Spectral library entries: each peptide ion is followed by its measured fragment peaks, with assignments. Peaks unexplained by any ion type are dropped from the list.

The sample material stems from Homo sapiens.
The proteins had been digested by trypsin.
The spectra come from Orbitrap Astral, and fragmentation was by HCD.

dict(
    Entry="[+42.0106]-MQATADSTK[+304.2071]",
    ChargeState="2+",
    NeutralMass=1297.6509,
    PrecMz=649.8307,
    peak_list={
    174.057: (51, "b1"),
    200.102: (21, "int(QA)"),
    302.116: (100, "b2"),
    373.154: (33, "b3"),
    451.323: (46, "y1"),
    456.188: (30, "b4-H2O"),
    527.231: (11, "b5-H2O"),
    552.372: (39, "y2"),
    639.396: (41, "y3"),
    754.424: (51, "y4"),
    825.469: (16, "y5")
}
)
Match probability: 0.99

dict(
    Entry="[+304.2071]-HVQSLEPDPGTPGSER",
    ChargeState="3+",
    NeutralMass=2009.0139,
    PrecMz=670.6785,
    peak_list={
    155.081: (5, "int(PG)"),
    173.128: (4, "int(SL-CO)"),
    175.118: (7, "y1"),
    185.091: (6, "int(PD-CO)"),
    201.123: (5, "int(SL)"),
    213.086: (10, "int(PD)"),
    221.640: (9, "b1^2+"),
    228.133: (4, "int(VQ)"),
    256.129: (6, "int(PGT)"),
    271.174: (6, "b2^2+"),
    314.655: (4, "y6-H2O^2+"),
    335.203: (35, "b3^2+"),
    369.714: (41, "b4-H2O^2+"),
    378.719: (33, "b4^2+"),
    400.696: (9, "y8^2+"),
    414.279: (8, "a1"),
    426.256: (8, "b5-H2O^2+"),
    442.273: (45, "b1"),
    448.214: (4, "y4"),
    499.782: (4, "b6^2+"),
    513.347: (5, "a2"),
    528.241: (7, "y5-NH3"),
    541.342: (28, "b2"),
    545.267: (24, "y5"),
    703.335: (7, "y7"),
    738.422: (5, "b4-H2O"),
    756.428: (7, "b4"),
    782.380: (4, "y8-H2O"),
    800.389: (100, "y8"),
    851.507: (4, "b5-H2O"),
    869.516: (4, "b5"),
    998.560: (9, "b6"),
    1012.468: (12, "y10")
}
)
Match probability: 0.99

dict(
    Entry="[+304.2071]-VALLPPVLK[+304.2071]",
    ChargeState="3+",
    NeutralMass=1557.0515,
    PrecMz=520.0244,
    peak_list={
    167.117: (10, "int(PP-CO)"),
    169.133: (31, "int(PV-CO)"),
    195.114: (19, "int(PP)"),
    197.128: (18, "int(PV)"),
    294.181: (21, "int(PPV)"),
    429.294: (100, "y5^2+"),
    451.320: (54, "y1"),
    475.320: (41, "b2"),
    560.406: (23, "a3"),
    564.401: (91, "y2"),
    588.402: (75, "b3"),
    663.475: (19, "y3"),
    701.490: (92, "b4"),
    760.526: (24, "y4")
}
)
Match probability: 0.99